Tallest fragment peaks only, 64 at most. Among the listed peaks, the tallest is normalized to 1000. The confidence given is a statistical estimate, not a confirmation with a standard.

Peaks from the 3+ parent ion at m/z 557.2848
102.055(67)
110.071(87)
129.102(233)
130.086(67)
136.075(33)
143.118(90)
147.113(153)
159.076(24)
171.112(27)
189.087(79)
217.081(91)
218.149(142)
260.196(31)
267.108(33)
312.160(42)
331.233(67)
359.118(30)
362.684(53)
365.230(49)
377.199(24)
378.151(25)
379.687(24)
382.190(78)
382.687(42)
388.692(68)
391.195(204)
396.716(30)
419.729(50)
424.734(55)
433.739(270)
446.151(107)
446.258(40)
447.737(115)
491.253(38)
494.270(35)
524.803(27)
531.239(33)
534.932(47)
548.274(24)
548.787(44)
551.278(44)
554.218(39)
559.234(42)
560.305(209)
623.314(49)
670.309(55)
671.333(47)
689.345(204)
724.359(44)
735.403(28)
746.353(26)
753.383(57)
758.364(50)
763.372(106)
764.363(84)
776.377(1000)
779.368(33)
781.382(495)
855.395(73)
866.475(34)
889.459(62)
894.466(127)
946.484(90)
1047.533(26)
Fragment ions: y7 (776.38), b7 (781.38), y1-H2O (129.10), y5 (560.31), b7²⁺ (391.20), y6 (689.35), y1 (147.11), y2 (218.15), b8 (894.47), b8²⁺ (447.74), int. SEND (446.15), b7-H2O (763.37), int. SE (217.08), y9 (946.48), int. GI-CO (143.12), imm H (110.07), int. SE-CO (189.09), b7-H2O²⁺ (382.19), y7²⁺ (388.69), y1-NH3 (130.09), imm E (102.06), y3 (331.23), y8 (889.46), a7 (753.38), b12²⁺ (670.31), b6²⁺ (362.68), y7-H2O (758.36), b5 (623.31), b3 (365.23), y6-H2O (671.33), p-H2O³⁺ (551.28), b6 (724.36), b5²⁺ (312.16), y4 (446.26), b9²⁺ (491.25), b4 (494.27), a8 (866.48), int. HE (267.11), int. END (359.12), int. GI (171.11), y10 (1047.53), int. TG (159.08), y7-H2O²⁺ (379.69)
First choice: KVHEETGISENDIAK
Certainty: 0.99
Elemental formula: C70H116N20O27
Matched intensity: 82%
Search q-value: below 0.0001
Neutral mass: 1668.833 Da
Order taken from the database: K1-H3

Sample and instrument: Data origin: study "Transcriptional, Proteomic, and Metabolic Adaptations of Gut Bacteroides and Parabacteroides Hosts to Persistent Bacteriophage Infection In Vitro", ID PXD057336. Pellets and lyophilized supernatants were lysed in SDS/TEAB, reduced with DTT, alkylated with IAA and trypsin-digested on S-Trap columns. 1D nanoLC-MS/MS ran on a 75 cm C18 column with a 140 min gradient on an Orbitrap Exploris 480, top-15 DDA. The protease used was trypsin. The spectra come from Orbitrap Exploris 480, and fragmentation was by HCD.